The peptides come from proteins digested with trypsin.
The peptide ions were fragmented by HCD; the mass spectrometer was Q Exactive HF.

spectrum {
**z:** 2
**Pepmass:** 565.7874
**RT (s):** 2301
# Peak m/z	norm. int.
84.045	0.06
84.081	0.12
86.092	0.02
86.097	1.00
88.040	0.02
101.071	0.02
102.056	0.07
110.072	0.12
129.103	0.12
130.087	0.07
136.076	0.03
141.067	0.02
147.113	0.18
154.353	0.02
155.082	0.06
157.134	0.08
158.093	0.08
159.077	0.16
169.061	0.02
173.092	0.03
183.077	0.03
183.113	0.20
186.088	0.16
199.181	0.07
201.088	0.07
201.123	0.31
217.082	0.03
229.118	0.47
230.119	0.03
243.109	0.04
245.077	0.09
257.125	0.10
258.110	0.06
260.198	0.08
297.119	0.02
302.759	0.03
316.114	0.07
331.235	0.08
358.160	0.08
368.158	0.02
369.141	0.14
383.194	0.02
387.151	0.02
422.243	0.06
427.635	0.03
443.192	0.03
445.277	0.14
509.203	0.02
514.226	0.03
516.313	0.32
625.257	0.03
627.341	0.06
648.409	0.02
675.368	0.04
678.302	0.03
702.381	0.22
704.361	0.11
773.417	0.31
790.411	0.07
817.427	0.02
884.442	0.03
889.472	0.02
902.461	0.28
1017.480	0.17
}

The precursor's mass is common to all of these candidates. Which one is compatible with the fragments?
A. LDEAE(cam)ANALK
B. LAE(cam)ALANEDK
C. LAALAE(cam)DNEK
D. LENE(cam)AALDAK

LDEAE(cam)ANALK, labeled A.

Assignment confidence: 90%
Peak assignments:
84.045 imm(E-H2O)
84.081 imm(K-NH3)
86.097 imm(L/I)
88.040 imm(D)
102.056 imm(E)
129.103 y1-H2O
130.087 y1-NH3
147.113 y1
158.093 AN-CO internal
173.092 EA-CO internal
183.077 EA-H2O internal
186.088 AN internal
201.088 EA internal
201.123 a2
217.082 DE-CO internal
229.118 b2
245.077 DE internal
257.125 ANA internal
258.110 AE(cam) internal
260.198 y2
316.114 DEA internal
331.235 y3
358.160 b3
369.141 EAE(cam)-H2O internal
387.151 EAE(cam) internal
443.192 AE(cam)AN internal
445.277 y4
516.313 y5
702.381 y6
773.417 y7
884.442 y8-H2O
902.461 y8
1017.480 y9